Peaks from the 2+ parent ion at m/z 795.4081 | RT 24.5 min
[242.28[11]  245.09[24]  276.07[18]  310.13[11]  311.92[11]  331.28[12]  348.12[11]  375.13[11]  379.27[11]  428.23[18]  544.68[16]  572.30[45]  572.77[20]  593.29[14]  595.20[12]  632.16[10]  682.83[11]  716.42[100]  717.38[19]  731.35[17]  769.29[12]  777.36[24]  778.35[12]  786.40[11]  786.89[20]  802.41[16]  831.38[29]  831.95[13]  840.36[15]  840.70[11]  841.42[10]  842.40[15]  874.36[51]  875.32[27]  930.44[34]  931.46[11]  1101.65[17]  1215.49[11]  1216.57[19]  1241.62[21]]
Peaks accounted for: y3 +LSR 375.13 | y7 716.42 | y8 +N[Deamidated] 831.38 | y9 +V 930.44 | y11++ +GR 572.30 | b8 874.36 | b12 1215.49 | y2-NH3 245.09 | y12-NH3 1241.62 | a7 731.35 | precursor-H2O++ 786.40 | y7 isotope 717.38 | b8 isotope 875.32
Proposed peptide: VTMDGRVN[Deamidated]GGLNLSR (prob. 99%)
Molecular formula: C64H112N22O23S
Calculated monoisotopic mass: 1588.7991 Da
Error: +1.6 ppm
Explained intensity: 51%
Source protein: Protein phosphatase 1G (PPM1G, O15355)
Position in protein: 384-398
Precursor neutral mass: 1588.802 Da

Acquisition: Taxonomy: Homo sapiens. Recorded for this sample: strain: HEK293A; material: cells; genotype: co-transfected NTD-RRP1B and CTD-PP1g split TurboID; treatment: biotin labeling; time: 4 h biotin labeling; extract: streptavidin affinity purification, on-bead digestion. The protein sample was treated with trypsin for digestion. Fragmentation: HCD; instrument: LTQ Orbitrap. Expect fragment mass errors of up to 0.5 m/z.